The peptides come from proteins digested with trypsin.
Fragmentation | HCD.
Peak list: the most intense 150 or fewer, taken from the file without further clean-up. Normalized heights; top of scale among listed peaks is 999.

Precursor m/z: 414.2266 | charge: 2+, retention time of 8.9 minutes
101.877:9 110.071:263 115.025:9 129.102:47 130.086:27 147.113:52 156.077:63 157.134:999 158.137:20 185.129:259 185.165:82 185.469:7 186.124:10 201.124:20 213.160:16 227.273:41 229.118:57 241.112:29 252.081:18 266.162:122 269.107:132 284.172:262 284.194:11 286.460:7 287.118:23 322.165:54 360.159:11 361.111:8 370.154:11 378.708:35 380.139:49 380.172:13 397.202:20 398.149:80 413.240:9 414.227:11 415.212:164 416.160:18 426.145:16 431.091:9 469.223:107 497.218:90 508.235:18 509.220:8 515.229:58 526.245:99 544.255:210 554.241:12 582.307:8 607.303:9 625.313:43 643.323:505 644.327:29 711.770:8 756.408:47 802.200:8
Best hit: ALVEMHK
Assignment confidence: high, 99%
Elemental formula: C36H62N10O10S
Calculated mass: 826.4371 Da
Precursor error: +1.9 ppm
Backbone bonds with an ion: 5 of 6
Measured neutral mass: 826.439 Da
Assigned peaks: 110.071: imm(H); 129.102: y1-H2O; 130.086: y1-NH3; 147.113: y1; 157.134: a2; 158.137: a2 iso1; 185.129: b2; 185.165: int(LV-CO); 201.124: int(VE-CO); 213.160: int(LV); 229.118: int(VE); 241.112: int(MH-CO); 266.162: y2-H2O; 269.107: int(MH); 284.172: y2; 284.194: b3; 322.165: y5^2; 360.159: int(VEM); 378.708: y6^2; 380.139: int(EMH-H2O); 397.202: y3-H2O; 398.149: int(EMH); 414.227: precursor^2; 497.218: int(VEMH); 526.245: y4-H2O; 544.255: y4; 625.313: y5-H2O; 643.323: y5; 644.327: y5 iso1; 756.408: y6